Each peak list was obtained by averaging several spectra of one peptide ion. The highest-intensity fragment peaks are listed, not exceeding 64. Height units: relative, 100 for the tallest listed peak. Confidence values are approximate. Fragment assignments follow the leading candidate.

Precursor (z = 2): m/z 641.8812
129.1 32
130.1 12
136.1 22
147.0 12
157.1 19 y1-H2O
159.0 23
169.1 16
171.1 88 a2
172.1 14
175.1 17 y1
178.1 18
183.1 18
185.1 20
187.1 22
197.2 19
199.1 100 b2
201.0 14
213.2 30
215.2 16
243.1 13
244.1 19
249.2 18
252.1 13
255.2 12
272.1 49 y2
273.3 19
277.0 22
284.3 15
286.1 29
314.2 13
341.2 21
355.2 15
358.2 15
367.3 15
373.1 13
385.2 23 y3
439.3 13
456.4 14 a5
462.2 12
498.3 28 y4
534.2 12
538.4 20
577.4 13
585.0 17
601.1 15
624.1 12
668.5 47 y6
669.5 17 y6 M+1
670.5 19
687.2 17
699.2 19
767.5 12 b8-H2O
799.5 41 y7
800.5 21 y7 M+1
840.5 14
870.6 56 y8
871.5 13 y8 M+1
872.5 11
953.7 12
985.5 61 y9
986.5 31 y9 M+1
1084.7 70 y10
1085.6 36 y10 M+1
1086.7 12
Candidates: {"VVVDAMGLLLPR": 0.99}
Modified residues: none
Elemental formula: C58H103N15O15S
Monoisotopic mass: 1281.7479 Da

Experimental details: organism=Zea mays. Precursors were fragmented using HCD. MS2 resolution: low (0.5 m/z tolerance).